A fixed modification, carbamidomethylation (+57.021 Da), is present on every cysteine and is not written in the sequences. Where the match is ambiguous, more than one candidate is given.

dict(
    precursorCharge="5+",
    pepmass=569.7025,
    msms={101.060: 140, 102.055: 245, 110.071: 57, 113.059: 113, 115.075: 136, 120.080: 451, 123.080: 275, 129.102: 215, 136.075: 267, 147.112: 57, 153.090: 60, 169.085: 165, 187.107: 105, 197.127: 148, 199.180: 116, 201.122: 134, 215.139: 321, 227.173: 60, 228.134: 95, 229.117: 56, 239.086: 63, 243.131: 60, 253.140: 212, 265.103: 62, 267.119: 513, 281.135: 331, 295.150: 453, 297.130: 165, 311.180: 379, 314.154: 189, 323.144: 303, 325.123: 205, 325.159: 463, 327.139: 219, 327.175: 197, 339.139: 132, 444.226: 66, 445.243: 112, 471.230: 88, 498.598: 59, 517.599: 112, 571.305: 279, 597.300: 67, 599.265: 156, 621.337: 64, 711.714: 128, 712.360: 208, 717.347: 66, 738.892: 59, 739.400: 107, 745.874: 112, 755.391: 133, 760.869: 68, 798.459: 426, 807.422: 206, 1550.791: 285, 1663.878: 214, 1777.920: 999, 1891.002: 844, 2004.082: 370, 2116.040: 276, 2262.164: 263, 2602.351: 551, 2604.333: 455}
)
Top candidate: ELPSGVEELLNLGHDPLADRGQKGTAK
Confidence in the match: 0.90
PTMs: none; Explained intensity: 36%; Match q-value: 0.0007; Measured neutral mass: 2843.476 Da; Order not shown by the fragments: E1-L2, P3-V6, H14-A26
Peak assignments: 102.055 [a1] | 110.071 [immonium H] | 129.102 [y1-H2O] | 147.112 [y1] | 201.122 [y2-NH3] | 215.139 [a2] | 243.131 [b2] | 498.598 [y14 3+] | 517.599 [y15 3+] | 599.265 [internal-PSGVEE] | 711.714 [y20 3+] | 1550.791 [y15] | 1663.878 [y16] | 1777.920 [y17] | 1891.002 [y18] | 2004.082 [y19] | 2262.164 [y21] | 2602.351 [y25]

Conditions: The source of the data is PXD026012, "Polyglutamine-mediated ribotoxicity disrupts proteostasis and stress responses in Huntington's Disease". Species in the dataset: Homo sapiens and Mus musculus. Experimental condition: method: HCD, Orbitrap MS/MS peak list (MaxQuant). Proteolysis: trypsin. Processing: isotope clusters collapsed and converted to charge 1; other peaks left as measured.